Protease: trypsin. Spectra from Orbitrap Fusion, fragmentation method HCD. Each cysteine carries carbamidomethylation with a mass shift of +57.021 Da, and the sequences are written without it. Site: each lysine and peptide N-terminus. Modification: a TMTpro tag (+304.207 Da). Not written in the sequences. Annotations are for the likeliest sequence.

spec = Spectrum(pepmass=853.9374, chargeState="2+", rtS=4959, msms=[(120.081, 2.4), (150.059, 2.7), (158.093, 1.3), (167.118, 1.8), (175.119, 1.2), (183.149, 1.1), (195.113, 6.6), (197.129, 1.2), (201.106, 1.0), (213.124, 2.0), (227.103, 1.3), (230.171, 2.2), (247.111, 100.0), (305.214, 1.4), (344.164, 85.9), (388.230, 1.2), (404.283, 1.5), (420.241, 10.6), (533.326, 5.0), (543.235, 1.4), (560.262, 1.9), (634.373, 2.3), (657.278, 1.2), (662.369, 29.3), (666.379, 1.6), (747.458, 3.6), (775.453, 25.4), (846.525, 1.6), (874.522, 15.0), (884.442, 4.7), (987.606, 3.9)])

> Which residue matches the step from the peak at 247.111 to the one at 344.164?
The observed gap, 97.053, agrees with the residue mass of proline (P), 97.053.

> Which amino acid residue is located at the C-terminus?
Methionine (M)

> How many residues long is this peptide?
Number of residues: 12.

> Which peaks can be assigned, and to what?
{"150.06": "y1 +M", "247.11": "y2 +P", "344.16": "y3 +P", "420.24": "b1 +D", "533.33": "b2 +L", "662.37": "b3 +E", "775.45": "b4 +I", "874.52": "b5 +V", "987.61": "b6 +L", "634.37": "a3", "747.46": "a4", "846.53": "a5", "167.12": "internal PP-CO", "195.11": "internal PP", "227.10": "internal EP", "305.21": "whole tag"}

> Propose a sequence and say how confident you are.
{"DLEIVLCSEPPM": "99%"}